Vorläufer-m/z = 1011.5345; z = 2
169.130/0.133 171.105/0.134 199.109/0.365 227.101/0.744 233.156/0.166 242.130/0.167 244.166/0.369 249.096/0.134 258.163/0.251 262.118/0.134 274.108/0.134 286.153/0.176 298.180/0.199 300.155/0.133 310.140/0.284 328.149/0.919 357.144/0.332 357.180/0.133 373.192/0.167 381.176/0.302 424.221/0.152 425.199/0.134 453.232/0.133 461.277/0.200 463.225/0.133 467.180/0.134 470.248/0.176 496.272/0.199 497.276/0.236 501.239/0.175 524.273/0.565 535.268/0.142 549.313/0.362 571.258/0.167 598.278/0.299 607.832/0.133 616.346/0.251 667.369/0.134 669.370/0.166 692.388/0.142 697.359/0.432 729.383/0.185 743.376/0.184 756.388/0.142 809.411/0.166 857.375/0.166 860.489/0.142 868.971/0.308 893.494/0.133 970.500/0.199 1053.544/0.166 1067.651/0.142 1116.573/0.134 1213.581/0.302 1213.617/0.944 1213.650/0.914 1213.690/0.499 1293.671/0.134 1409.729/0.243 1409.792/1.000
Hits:
* WVPETPVPGSDLQVC[Carbamidomethyl]LPK (confidence 0.90)
Elemental formula: C92H144N22O27S
Theoretical neutral mass: 2021.0292 Da
Cleavages seen: 6 of 17
From protein: Glypican-3 (GPC3, P51654)
Organism: Homo sapiens
Identified fragments:
169.130/0.133 [unknown] 171.105/0.134 [unknown] 199.109/0.365 [unknown] 227.101/0.744 [unknown] 233.156/0.166 [unknown] 242.130/0.167 [unknown] 244.166/0.369 [y2] 249.096/0.134 [unknown] 258.163/0.251 [a2] 262.118/0.134 [unknown] 274.108/0.134 [unknown] 286.153/0.176 [b2] 298.180/0.199 [unknown] 300.155/0.133 [unknown] 310.140/0.284 [unknown] 328.149/0.919 [unknown] 357.144/0.332 [unknown] 357.180/0.133 [unknown] 373.192/0.167 [unknown] 381.176/0.302 [unknown] 424.221/0.152 [unknown] 425.199/0.134 [unknown] 453.232/0.133 [unknown] 461.277/0.200 [unknown] 463.225/0.133 [unknown] 467.180/0.134 [unknown] 470.248/0.176 [unknown] 496.272/0.199 [unknown] 497.276/0.236 [unknown] 501.239/0.175 [unknown] 524.273/0.565 [unknown] 535.268/0.142 [unknown] 549.313/0.362 [unknown] 571.258/0.167 [unknown] 598.278/0.299 [unknown] 607.832/0.133 [unknown] 616.346/0.251 [y5] 667.369/0.134 [unknown] 669.370/0.166 [unknown] 692.388/0.142 [unknown] 697.359/0.432 [unknown] 729.383/0.185 [unknown] 743.376/0.184 [unknown] 756.388/0.142 [unknown] 809.411/0.166 [b7] 857.375/0.166 [unknown] 860.489/0.142 [unknown] 868.971/0.308 [unknown] 893.494/0.133 [unknown] 970.500/0.199 [unknown] 1053.544/0.166 [unknown] 1067.651/0.142 [unknown] 1116.573/0.134 [y10] 1213.581/0.302 [unknown] 1213.617/0.944 [y11] 1213.650/0.914 [unknown] 1213.690/0.499 [unknown] 1293.671/0.134 [unknown] 1409.729/0.243 [y13] 1409.792/1.000 [unknown]

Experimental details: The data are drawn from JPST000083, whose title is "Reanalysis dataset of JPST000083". Source organism: Homo sapiens. Experimental condition: strain: 414C2 induced pluripotent stem cell line; material: cells. Digestion was done with trypsin. The spectra were recorded on TripleTOF 5600.